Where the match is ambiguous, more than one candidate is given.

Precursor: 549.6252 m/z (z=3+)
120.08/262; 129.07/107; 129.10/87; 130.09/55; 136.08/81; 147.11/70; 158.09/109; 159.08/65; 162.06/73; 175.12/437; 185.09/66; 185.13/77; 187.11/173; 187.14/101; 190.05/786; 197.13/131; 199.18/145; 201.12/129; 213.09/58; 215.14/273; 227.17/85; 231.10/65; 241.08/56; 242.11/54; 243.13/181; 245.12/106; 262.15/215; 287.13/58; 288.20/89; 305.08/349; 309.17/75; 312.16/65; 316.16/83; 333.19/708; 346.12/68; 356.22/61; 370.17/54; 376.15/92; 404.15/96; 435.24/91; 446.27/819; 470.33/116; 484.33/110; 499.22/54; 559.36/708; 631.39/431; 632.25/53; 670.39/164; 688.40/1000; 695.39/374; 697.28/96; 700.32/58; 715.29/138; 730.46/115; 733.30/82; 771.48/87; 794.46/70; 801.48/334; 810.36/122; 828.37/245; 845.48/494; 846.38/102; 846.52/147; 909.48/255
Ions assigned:
y6	688.40
y4	446.27
y3	333.19
y5	559.36
y1	175.12
y7	801.48
int(TL)	215.14
b9-H2O	828.37
y2	262.15
int(IE)	243.13
y6-H2O	670.39
int(LI-CO)	199.18
b8-H2O	715.29
int(TL-H2O)	197.13
a3	158.09
b2	129.07
y2-NH3	245.12
b9	846.38
int(TL-CO)	187.14
int(LI)	227.17
y3-NH3	316.16
b8	733.30
int(LA)	185.13
int(TED)	346.12
int(GT)	159.08
int(TE)	231.10
int(LIE)	356.22
int(TE-H2O)	213.09
b4	287.13
b6-H2O	499.22
b5-H2O	370.17
b7	632.25
Interpretation: GAGTTEDTLIEILASR
Probability correct: 99%
Modified residues: none | Monoisotopic mass: 1645.8523 Da | Error: +0.9 ppm | Bond coverage: 11 of 15 | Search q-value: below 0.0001 | Source protein: Annexin A1a isoform X1 (anxa1a, A0A8M3AS99) | Location: 124-139 | Observed mass: 1645.854 Da | Stretches of unproven order: G1-A2, G3-T4, T5-D7

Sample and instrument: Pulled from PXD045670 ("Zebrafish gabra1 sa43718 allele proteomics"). Sample source (organism): Danio rerio. The sample: material: whole brain homogenate. Digestion enzyme: trypsin. Run on Q Exactive.